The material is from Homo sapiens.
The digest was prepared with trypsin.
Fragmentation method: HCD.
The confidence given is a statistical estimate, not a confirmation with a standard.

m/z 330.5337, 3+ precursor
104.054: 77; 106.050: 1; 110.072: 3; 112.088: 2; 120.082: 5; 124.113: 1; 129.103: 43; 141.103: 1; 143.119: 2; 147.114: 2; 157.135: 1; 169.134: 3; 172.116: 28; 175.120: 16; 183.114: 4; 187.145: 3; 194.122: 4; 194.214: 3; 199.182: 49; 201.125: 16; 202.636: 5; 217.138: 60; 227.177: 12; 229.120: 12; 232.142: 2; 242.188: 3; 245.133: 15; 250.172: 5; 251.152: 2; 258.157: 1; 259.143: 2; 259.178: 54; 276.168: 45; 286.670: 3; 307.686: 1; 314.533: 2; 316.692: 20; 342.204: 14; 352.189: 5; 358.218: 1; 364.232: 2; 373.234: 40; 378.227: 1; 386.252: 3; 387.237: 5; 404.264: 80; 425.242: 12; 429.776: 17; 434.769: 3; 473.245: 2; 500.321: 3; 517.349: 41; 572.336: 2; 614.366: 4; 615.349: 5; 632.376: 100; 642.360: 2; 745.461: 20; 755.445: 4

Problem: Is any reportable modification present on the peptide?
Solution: Nope.

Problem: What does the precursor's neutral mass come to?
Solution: Evaluating 3 × (m/z − 1.00728) gives 988.579 Da.

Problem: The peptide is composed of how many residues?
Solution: A total of 8 residues.

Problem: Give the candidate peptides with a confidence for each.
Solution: MLLDIKTR (99%)

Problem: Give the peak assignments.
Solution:
| m/z | ion |
|---|---|
| 175.12 | y1 |
| 276.17 | y2 |
| 404.26 | y3 |
| 202.64 | y3^2 |
| 517.35 | y4 |
| 259.18 | y4^2 |
| 632.38 | y5 |
| 316.69 | y5^2 |
| 745.46 | y6 |
| 373.23 | y6^2 |
| 429.78 | y7^2 |
| 245.13 | b2 |
| 358.22 | b3 |
| 473.25 | b4 |
| 258.16 | y2-H2O |
| 259.14 | y2-NH3 |
| 386.25 | y3-H2O |
| 387.24 | y3-NH3 |
| 194.12 | y3-NH3^2 |
| 500.32 | y4-NH3 |
| 250.17 | y4-H2O^2 |
| 614.37 | y5-H2O |
| 615.35 | y5-NH3 |
| 307.69 | y5-H2O^2 |
| 364.23 | y6-H2O^2 |
| 217.14 | a2 |
| 199.18 | internal-LL-CO |
| 201.13 | internal-LD-CO |
| 227.18 | internal-LL |
| 229.12 | internal-LD |
| 242.19 | internal-IK |
| 342.20 | internal-LLD |
| 104.05 | imm. M |
| 112.09 | imm. R-NH3 |